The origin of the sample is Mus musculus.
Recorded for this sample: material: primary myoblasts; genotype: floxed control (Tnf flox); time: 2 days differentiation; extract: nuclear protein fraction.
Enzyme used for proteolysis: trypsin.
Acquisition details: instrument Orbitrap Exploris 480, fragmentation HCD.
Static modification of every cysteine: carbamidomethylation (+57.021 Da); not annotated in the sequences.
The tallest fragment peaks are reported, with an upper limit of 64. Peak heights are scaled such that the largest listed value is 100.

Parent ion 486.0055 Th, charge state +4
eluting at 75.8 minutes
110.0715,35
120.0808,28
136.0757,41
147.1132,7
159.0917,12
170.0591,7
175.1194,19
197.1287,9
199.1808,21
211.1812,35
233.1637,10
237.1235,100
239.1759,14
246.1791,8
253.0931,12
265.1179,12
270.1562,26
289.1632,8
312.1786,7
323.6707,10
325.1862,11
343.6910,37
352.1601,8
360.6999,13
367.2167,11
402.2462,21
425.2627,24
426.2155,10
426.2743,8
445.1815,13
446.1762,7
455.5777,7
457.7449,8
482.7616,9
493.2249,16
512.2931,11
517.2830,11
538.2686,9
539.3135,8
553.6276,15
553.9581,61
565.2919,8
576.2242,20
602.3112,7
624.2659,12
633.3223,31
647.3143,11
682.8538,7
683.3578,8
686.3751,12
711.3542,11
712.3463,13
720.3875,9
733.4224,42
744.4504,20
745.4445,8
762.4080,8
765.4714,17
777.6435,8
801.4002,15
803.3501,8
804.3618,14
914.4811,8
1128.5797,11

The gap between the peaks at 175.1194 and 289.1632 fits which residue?
A gap of 114.0438 fits asparagine (N), residue mass 114.0429.

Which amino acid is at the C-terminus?
R, arginine.

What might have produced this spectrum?
TYQALVHDVLDFHLNR (confidence 99%)

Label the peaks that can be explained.
mz,ion
110.0715,immonium H
120.0808,immonium F
136.0757,immonium Y
175.1194,y1
237.1235,a2
253.0931,int. HD
265.1179,b2
270.1562,y4++
289.1632,y2
343.6910,y5++
352.1601,int. VHD
402.2462,y3
455.5777,y11+++
457.7449,y7++
633.3223,y10++
682.8538,y11++
683.3578,y11++ M+1
686.3751,y5
801.4002,y6
914.4811,y7
1128.5797,y9

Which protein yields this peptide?
Sec1 family domain-containing protein 1 (Scfd1, Q8BRF7), residues 273 to 288.

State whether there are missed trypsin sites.
Missed sites: 0.